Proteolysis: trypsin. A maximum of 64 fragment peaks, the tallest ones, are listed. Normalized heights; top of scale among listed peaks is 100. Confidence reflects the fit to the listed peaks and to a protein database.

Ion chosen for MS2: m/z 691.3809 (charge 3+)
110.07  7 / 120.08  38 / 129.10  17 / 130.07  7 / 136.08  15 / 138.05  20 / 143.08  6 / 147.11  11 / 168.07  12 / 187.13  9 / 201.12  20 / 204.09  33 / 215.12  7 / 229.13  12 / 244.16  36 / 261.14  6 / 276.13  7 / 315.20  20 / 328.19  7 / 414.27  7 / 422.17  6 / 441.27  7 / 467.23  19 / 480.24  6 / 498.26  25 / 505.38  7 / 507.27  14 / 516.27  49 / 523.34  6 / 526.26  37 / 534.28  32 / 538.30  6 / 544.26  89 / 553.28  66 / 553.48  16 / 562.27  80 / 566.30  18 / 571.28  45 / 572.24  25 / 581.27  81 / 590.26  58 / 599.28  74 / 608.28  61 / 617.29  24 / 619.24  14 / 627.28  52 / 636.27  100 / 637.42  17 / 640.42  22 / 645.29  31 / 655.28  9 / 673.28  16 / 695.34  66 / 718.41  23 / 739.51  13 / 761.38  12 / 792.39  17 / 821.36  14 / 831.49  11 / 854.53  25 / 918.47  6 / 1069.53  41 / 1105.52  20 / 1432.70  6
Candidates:
1. DLTHVEPPTDIDVILVAPK, confident, 99%
PTMs: none
Formula: C94H154N22O30
Share of listed intensity explained: 22%
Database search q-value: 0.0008
Assignments:
110.07  immonium H
147.11  y1
244.16  y2
315.20  y3
328.19  internal IDV
414.27  y4
441.27  internal IDVI
467.23  b4
538.30  a5
544.26  b10-H2O++
566.30  b5
695.34  b6
739.51  y7
792.39  b7
854.53  y8
1105.52  b10
1432.70  b13